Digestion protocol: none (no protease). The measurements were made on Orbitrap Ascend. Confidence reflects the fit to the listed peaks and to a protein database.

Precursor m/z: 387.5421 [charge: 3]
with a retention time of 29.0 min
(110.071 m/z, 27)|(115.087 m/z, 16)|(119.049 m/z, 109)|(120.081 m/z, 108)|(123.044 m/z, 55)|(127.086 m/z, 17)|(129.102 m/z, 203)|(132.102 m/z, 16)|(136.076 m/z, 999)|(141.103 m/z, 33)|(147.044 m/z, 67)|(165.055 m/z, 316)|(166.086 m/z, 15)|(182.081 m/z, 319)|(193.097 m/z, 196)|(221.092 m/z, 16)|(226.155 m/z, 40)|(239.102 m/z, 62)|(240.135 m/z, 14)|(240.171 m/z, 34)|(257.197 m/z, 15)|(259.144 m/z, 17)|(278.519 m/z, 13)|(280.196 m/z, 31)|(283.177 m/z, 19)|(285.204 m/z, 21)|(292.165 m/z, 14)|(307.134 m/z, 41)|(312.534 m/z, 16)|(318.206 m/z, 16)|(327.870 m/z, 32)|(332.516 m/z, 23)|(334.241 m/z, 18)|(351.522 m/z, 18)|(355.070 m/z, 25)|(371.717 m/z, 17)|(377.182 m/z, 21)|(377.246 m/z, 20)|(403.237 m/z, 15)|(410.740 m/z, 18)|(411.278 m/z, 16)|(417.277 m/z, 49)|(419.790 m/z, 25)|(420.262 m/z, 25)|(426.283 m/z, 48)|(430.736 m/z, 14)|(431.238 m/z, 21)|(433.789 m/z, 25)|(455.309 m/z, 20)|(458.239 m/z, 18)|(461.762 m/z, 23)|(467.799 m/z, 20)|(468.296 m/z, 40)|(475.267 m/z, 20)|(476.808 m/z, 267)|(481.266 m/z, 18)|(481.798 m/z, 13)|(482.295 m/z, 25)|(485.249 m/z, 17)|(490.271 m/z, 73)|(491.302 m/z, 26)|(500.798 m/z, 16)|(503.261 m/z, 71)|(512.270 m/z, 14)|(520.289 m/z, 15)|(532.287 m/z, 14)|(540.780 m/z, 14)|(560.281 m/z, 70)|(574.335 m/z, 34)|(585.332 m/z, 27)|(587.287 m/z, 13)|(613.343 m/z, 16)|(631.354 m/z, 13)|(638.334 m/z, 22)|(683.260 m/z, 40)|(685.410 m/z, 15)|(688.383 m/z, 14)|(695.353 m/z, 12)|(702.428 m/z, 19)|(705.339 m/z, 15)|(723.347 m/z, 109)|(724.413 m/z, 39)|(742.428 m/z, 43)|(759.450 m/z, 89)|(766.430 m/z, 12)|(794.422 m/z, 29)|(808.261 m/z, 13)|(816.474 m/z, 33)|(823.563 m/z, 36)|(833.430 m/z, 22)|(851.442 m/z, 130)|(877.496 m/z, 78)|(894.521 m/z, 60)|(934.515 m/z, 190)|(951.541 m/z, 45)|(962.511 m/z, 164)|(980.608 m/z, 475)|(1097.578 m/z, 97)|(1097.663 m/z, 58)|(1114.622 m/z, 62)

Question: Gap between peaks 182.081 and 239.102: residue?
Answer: Delta = 57.021; match: glycine (G) (residue mass 57.021).

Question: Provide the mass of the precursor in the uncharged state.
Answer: The value is 1159.604 Da, the product of (m/z − 1.00728) and 3.

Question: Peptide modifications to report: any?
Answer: Nope.

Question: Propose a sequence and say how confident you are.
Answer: KKYGPKGYGY [99%]

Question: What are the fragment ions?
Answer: imm. Y = 136.076, y1 = 182.081, b2++ = 129.102, b9-NH3 = 962.511, b7 = 759.450, b9++ = 490.271, int PKGYG = 503.261, y2 = 239.102, b7-NH3 = 742.428, b5 = 574.335, b2-NH3 = 240.171, b3 = 420.262, b8++ = 461.762, int GPK = 283.177, b6 = 702.428, b9-H2O++ = 481.266, b7-NH3++ = 371.717, y2-H2O = 221.092, b2 = 257.197, b6-NH3 = 685.410, b3-NH3 = 403.237, y5 = 587.287

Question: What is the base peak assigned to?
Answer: m/z 136.076 is labelled imm. Y, which refers to the immonium ion of tyrosine.

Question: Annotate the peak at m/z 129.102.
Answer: m/z 129.102 corresponds to b2++, i.e. the first 2 residues (KK), charge 2+.

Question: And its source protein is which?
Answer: Cysteine and glycine-rich protein 1 (CSRP1, P21291), residues 64 to 73 (shared; other genes: 1).